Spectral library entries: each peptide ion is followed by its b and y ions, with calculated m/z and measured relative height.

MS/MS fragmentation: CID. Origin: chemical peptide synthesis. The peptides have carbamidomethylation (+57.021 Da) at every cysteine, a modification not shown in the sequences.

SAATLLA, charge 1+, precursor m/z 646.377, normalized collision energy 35
331.161:2 b(4)
417.271:2 y(4)
444.245:36 b(5)
488.308:2 y(5)
557.329:100 b(6)

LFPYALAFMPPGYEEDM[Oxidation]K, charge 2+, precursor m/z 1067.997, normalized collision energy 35
592.313:3 b(5)
667.260:2 y(5)
705.397:5 b(6)
776.434:11 b(7)
887.345:6 y(7)
889.394:2 y(15)++
923.503:18 b(8)
937.921:12 y(16)++
984.398:6 y(8)
1054.543:52 b(9)
1081.451:100 y(9)
1151.596:2 b(10)
1212.491:27 y(10)
1359.560:19 y(11)
1430.597:11 y(12)
1468.733:1 b(13)
1543.681:3 y(13)
1614.718:1 y(14)

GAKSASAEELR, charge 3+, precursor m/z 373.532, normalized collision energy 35
129.066:18 b(2)
172.600:6 b(4)++
175.119:30 y(1)
208.119:3 b(5)++
209.126:4 y(3)++
251.635:11 b(6)++
257.161:3 b(3)
273.648:43 y(4)++
287.153:39 b(7)++
288.203:34 y(2)
309.166:45 y(5)++
344.193:14 b(4)
351.674:64 b(8)++
352.682:23 y(6)++
388.201:5 y(7)++
415.230:16 b(5)
416.196:20 b(9)++
417.246:100 y(3)
431.717:5 y(8)++
472.738:9 b(10)++
495.764:47 y(9)++
502.262:41 b(6)
531.283:3 y(10)++
546.288:69 y(4)
573.299:28 b(7)
617.325:9 y(5)
702.342:4 b(8)
704.357:1 y(6)

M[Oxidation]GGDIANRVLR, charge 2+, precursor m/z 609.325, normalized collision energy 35
175.119:3 y(1)
288.203:2 y(2)
364.730:1 y(6)++
377.113:4 b(4)
387.271:3 y(3)
416.193:1 b(8)++
421.272:100 y(7)++
465.727:2 b(9)++
478.785:3 y(8)++
490.197:3 b(5)
507.296:3 y(9)++
535.807:4 y(10)++
543.373:2 y(4)
657.415:1 y(5)
675.277:2 b(7)
831.378:1 b(8)
841.537:4 y(7)
930.446:3 b(9)
1043.530:11 b(10)

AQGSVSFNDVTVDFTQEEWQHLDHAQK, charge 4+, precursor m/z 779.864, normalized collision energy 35
424.722:4 y(7)++
443.225:4 b(5)
483.267:1 y(4)
530.257:2 b(6)
581.791:2 y(9)++
599.617:3 y(14)+++
637.959:3 y(15)+++
646.313:4 y(10)++
670.982:10 y(16)+++
677.325:2 b(7)
704.664:21 y(17)+++
711.378:5 y(6)
737.687:7 y(18)+++
791.368:2 b(8)
814.044:4 y(20)+++
825.387:18 y(13)++
863.066:8 y(21)+++
892.077:27 y(22)+++
898.921:10 y(14)++
906.395:17 b(9)
925.100:15 y(23)+++
948.095:4 b(25)+++
954.111:7 y(24)+++
956.435:71 y(15)++
973.118:61 y(25)+++
990.781:2 b(26)+++
1005.464:24 b(10)
1005.969:26 y(16)++
1056.493:100 y(17)++
1106.511:13 b(11)
1163.540:6 y(19)++
1205.580:1 b(12)
1220.562:5 y(20)++
1294.096:2 y(21)++
1320.607:2 b(13)
1337.612:3 y(22)++

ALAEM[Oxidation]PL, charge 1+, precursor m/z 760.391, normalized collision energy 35
229.155:2 y(2)
256.166:2 b(3)
376.190:13 y(3)
385.208:2 b(4)
505.233:5 y(4)
532.244:100 b(5)
576.270:8 y(5)
629.296:4 b(6)

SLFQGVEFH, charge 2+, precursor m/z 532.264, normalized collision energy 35
156.077:1 y(1)
201.123:14 b(2)
303.145:15 y(2)
348.192:15 b(3)
358.672:2 y(6)++
432.188:100 y(3)
476.250:15 b(4)
488.748:6 y(8)++
588.278:50 y(5)
632.340:12 b(6)
716.336:24 y(6)
761.383:3 b(7)
863.405:43 y(7)
908.451:1 b(8)

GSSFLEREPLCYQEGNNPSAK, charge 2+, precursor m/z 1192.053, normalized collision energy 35
402.235:63 y(4)
492.245:4 b(5)
516.278:18 y(5)
554.257:3 y(10)++
558.788:1 b(10)++
621.288:3 b(6)
630.321:8 y(6)
634.272:5 y(11)++
638.803:3 b(11)++
687.342:67 y(7)
690.814:3 y(12)++
720.335:3 b(12)++
777.389:47 b(7)
784.364:4 b(13)++
803.862:4 y(14)++
816.385:25 y(8)
848.885:9 b(14)++
877.396:1 b(15)++
881.912:17 y(15)++
906.432:100 b(8)
934.418:13 b(16)++
944.443:17 y(9)
946.434:20 y(16)++
991.439:11 b(17)++
1002.976:7 y(17)++
1003.484:28 b(9)
1039.965:4 b(18)++
1076.510:26 y(18)++
1083.481:9 b(19)++
1107.506:39 y(10)
1116.568:76 b(10)
1119.000:32 b(20)++
1120.026:42 y(19)++
1163.542:5 y(20)++
1267.537:32 y(11)
1276.599:42 b(11)
1380.621:4 y(12)
1439.662:39 b(12)
1477.674:72 y(13)
1567.721:34 b(13)
1606.717:12 y(14)
1696.764:38 b(14)
1753.785:8 b(15)
1762.818:3 y(15)
1867.828:16 b(16)
1891.860:1 y(16)
1981.871:25 b(17)

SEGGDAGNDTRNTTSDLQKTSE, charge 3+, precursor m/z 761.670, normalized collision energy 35
217.082:2 b(2)
235.092:1 y(2)
446.152:3 b(5)
464.235:5 y(4)
517.189:2 b(6)
574.210:1 b(7)
587.740:2 b(12)++
592.294:4 y(5)
638.263:4 b(13)++
688.253:2 b(8)
688.787:4 b(14)++
690.342:3 y(12)++
705.378:5 y(6)
732.303:4 b(15)++
740.866:5 y(13)++
789.817:5 b(16)++
798.379:3 y(14)++
803.280:3 b(9)
820.405:3 y(7)
846.359:4 b(17)++
855.400:2 y(15)++
883.911:29 y(16)++
907.437:8 y(8)
910.388:8 b(18)++
919.430:20 y(17)++
974.436:6 b(19)++
976.943:8 y(18)++
1005.454:8 y(19)++
1008.484:5 y(9)
1024.959:29 b(20)++
1033.965:100 y(20)++
1060.429:2 b(11)
1068.475:16 b(21)++
1109.532:1 y(10)

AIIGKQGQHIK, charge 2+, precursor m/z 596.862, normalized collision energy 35
185.128:5 b(2)
242.168:3 b(5)++
260.197:6 y(2)
298.213:4 b(3)
306.197:4 b(6)++
334.708:8 b(7)++
355.234:3 b(4)
397.256:9 y(3)
398.737:5 b(8)++
419.748:5 y(7)++
448.259:19 y(8)++
467.267:32 b(9)++
483.329:8 b(5)
504.801:100 y(9)++
523.809:32 b(10)++
525.314:2 y(4)
561.343:9 y(10)++
582.336:18 y(5)
611.388:7 b(6)
668.409:2 b(7)
710.394:24 y(6)
796.468:8 b(8)
838.489:8 y(7)
895.511:33 y(8)
933.526:12 b(9)
1008.595:12 y(9)
1046.611:23 b(10)